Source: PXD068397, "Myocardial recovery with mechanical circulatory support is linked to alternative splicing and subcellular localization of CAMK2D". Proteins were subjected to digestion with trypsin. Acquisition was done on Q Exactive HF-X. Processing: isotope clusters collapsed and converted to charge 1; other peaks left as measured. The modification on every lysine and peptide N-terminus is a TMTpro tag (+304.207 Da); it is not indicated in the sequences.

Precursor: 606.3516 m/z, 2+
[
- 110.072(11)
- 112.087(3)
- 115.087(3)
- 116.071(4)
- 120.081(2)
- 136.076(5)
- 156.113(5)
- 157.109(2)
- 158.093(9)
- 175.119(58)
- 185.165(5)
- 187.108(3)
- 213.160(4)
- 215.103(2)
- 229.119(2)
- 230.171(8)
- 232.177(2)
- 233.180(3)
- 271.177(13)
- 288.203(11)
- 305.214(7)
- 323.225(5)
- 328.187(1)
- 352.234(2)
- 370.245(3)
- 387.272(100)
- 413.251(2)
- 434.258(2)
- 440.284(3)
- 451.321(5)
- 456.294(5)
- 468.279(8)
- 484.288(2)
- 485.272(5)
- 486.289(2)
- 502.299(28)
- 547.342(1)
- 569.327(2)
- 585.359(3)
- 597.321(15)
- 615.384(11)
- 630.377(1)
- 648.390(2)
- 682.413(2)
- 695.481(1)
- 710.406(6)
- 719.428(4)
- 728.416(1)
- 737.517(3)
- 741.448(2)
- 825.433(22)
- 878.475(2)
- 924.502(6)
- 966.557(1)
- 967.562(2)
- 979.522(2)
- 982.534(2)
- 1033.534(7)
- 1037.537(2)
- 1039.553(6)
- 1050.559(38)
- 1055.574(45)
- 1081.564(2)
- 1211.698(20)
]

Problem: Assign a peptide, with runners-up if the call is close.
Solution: YEIN[Deamidated]VLR, very strong

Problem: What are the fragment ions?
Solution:
* 175.119 = y1+ +R
* 288.203 = y2+ +L
* 387.272 = y3+ +V
* 502.299 = y4+ +N[Deamidated]
* 615.384 = y5+ +I
* 468.279 = b1+ +Y
* 597.321 = b2+ +E
* 710.406 = b3+ +I
* 825.433 = b4+ +N[Deamidated]
* 924.502 = b5+ +V
* 157.109 = y1-H2O+
* 158.093 = y1-NH3+
* 271.177 = y2-NH3+
* 370.245 = y3-NH3+
* 484.288 = y4-H2O+
* 485.272 = y4-NH3+
* 440.284 = a1+
* 569.327 = a2+
* 682.413 = a3+
* 1211.698 = precursor+
* 185.165 = VL-CO internal
* 187.108 = N[Deamidated]V-CO internal
* 213.160 = VL internal
* 215.103 = N[Deamidated]V internal
* 229.119 = IN[Deamidated] internal
* 328.187 = IN[Deamidated]V internal
* 112.087 = imm R-NH3
* 136.076 = imm Y
* 305.214 = intact tag

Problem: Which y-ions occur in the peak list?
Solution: y1, y2, y3, y4 and y5.

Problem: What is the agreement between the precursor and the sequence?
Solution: Calculated m/z: 606.3514; error: +0.3 ppm.

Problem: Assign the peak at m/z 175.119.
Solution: m/z 175.119 is assigned as y1+, that is, the last residue (R), charge 1+.

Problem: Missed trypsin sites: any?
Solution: No.